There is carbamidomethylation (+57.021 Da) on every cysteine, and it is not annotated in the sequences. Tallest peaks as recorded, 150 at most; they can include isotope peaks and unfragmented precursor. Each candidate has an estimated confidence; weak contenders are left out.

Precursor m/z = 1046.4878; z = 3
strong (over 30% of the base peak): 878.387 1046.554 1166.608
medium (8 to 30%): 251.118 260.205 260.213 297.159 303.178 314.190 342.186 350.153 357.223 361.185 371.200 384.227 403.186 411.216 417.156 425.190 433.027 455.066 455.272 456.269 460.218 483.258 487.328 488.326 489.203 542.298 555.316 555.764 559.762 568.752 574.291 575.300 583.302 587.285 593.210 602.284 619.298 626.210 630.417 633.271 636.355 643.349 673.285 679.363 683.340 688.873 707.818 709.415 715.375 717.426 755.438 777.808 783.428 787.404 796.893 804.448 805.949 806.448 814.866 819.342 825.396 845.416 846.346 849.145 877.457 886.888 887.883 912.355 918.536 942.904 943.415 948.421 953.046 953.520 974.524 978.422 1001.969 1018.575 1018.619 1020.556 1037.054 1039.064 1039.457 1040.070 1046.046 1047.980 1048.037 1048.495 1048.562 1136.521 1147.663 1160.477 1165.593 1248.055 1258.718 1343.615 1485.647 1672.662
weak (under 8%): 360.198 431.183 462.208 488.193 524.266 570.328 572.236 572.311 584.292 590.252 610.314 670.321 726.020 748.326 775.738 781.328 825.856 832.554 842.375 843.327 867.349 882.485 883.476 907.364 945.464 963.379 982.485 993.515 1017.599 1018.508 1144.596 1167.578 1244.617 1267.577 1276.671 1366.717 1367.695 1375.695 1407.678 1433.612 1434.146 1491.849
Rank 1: AIAAGASTAMM(+15.99)GSMFAGTEEAPGEVFLYQGR [0.40]; AIAAGASTAMMGSM(+15.99)FAGTEEAPGEVFLYQGR [0.30]; AIAAGASTAM(+15.99)MGSMFAGTEEAPGEVFLYQGR [0.20]
The fragments leave the site open.
Protein match: Inosine-5'-monophosphate dehydrogenase (guaB, A0A0H3C768)
Position in protein: 348-378
Protein's organism: Caulobacter vibrioides
Neutral mass: 3136.442 Da
Assigned peaks for the first candidate: 360.198 (y3), 384.227 (b5), 455.272 (b6), 542.298 (b7), 574.291 (y10-H2O^2), 583.302 (y10^2), 610.314 (y11-NH3^2), 636.355 (y5), 643.349 (b8), 683.340 (y12^2), 783.428 (y6), 845.416 (b10), 882.485 (y7), 993.515 (y8-H2O), 1136.521 (b13), 1165.593 (y10), 1248.055 (y23^2), 1267.577 (b14), 1485.647 (b16)

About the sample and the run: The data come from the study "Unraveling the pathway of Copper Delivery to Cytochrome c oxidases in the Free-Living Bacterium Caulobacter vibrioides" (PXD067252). This sample is of Caulobacter vibrioides NA1000 origin. Experimental condition: strain: NA1000; material: whole cells. The proteins had been digested by trypsin. Source instrument: timsTOF Pro.